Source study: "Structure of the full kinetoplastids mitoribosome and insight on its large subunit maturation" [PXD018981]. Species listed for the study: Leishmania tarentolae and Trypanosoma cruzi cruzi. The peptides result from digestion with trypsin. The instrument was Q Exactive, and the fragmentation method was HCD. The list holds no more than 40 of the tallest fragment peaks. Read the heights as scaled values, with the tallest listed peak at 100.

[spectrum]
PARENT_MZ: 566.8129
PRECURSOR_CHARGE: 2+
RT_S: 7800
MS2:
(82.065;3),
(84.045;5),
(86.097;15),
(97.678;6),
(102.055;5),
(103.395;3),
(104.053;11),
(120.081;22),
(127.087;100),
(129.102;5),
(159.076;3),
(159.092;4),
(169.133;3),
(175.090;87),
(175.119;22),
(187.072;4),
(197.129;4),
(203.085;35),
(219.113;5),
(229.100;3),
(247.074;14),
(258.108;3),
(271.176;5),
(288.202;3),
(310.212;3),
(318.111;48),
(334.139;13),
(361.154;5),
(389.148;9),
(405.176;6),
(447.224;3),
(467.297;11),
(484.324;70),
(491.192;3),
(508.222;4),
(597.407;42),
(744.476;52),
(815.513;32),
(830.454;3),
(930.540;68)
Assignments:
175.119,y1
288.202,y2
484.324,y4
597.407,y5
744.476,y6
815.513,y7
930.540,y8
203.085,b2
318.111,b3
389.148,b4
271.176,y2-NH3
467.297,y4-NH3
175.090,a2
361.154,a4
159.076,int DA-CO
169.133,int PV-CO
187.072,int DA
197.129,int PV
219.113,int AF
247.074,int MD
310.212,int LPV
334.139,int DAF
447.224,int DAFL
86.097,imm L/I
104.053,imm M
120.081,imm F
Possible identities:
- AMDAFLPVLR (confident, 99%)
Modifications: none; Elemental formula: C52H85N13O13S; Calculated monoisotopic mass: 1131.6111 Da; Error: +0.2 ppm; Matched intensity: 80%; Bond coverage: 7 of 9; Protein match: [acyl-carrier-protein] S-malonyltransferase (LtaPh_3535100, A0A640KTC9); Order not shown by the fragments: A1-M2, P7-V8